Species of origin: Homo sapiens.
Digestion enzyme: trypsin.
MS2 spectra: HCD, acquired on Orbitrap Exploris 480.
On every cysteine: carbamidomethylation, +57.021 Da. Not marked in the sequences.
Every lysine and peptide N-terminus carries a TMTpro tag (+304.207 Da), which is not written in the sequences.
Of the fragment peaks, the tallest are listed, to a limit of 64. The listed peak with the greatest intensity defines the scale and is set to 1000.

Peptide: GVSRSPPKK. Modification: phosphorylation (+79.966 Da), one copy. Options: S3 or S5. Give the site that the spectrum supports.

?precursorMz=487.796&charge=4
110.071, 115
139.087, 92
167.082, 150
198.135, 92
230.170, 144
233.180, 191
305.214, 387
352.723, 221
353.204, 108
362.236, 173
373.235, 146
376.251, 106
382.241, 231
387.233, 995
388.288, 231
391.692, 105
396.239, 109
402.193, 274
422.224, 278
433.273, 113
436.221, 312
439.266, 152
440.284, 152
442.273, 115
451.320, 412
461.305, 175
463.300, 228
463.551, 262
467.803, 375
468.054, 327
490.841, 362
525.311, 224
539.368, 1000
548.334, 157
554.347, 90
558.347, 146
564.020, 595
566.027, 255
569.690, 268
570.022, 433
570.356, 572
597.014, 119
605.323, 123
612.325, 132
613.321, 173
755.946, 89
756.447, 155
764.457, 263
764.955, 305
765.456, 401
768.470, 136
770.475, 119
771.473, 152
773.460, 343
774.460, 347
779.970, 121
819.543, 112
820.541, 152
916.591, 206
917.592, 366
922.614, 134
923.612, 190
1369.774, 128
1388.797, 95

The location is S5: GVSRS[Phospho]PPKK. b4++ at 352.723 and b3 at 548.334: consistent with S5, not with S3.

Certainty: 0.99
Peak annotations: y1 +K = 451.320, y3++ +PK = 490.841, y4++ +P = 539.368, b1 +G = 362.236, b2 +V = 461.305, b3 +S = 548.334, b4++ +R = 352.723, b5++ +S[Phospho] = 436.221, b5-H3PO4 = 773.460, b5-H3PO4++ = 387.233, parent-H3PO4++++ = 463.300, whole tag = 305.214, parent-H3PO4++++ isotope = 463.551